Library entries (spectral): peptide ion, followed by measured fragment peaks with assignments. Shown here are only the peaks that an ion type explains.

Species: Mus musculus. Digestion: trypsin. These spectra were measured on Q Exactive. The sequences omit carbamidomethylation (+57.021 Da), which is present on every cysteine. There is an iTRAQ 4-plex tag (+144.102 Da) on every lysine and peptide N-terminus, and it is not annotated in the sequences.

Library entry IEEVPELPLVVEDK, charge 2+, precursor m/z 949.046
```
> 145.108 [32.8] "cleaved tag"
> 183.149 [8.0] "internal LP-CO"
> 211.144 [28.3] "internal LP"
> 227.102 [22.2] "internal PE"
> 230.198 [11.5] "a1"
> 258.193 [27.8] "b1"
> 291.215 [54.3] "y1"
> 310.212 [20.6] "internal PLV"
> 340.187 [25.6] "internal PEL"
> 387.236 [25.2] "b2"
> 406.241 [17.5] "y2"
> 437.240 [13.2] "internal PELP"
> 488.285 [21.0] "a3"
> 516.278 [100.0] "b3"
> 535.284 [24.4] "y3"
> 550.326 [11.0] "internal PELPL"
> 587.352 [14.4] "a4"
> 615.347 [22.8] "b4"
> 634.353 [21.1] "y4"
> 733.420 [14.8] "y5"
> 943.562 [30.7] "y7"
> 1282.736 [13.7] "y10"
```
ID confidence: confident